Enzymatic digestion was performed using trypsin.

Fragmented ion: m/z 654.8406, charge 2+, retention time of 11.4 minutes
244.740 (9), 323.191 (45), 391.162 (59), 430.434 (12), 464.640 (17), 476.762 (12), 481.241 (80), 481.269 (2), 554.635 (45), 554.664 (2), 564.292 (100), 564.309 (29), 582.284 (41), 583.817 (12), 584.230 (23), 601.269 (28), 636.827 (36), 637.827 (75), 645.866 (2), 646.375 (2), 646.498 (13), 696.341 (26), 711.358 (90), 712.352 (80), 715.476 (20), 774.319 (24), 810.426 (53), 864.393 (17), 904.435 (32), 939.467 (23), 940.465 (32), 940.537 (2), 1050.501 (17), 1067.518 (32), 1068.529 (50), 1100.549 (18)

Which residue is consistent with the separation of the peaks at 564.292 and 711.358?
They sit 147.066 apart, and that matches phenylalanine (F) (residue mass 147.068).

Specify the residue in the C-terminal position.
Arginine, i.e. R.

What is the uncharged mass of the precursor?
A neutral mass of 1307.667 Da follows from (m/z − 1.00728) × 2.

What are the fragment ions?
564.292	y4
711.358	y5
481.241	b4-H2O
810.426	y6
1067.518	y8
939.467	y7
1050.501	y8-NH3

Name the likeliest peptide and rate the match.
QIQEVFNQFR
Posterior probability: 99%

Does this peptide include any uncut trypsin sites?
No missed sites.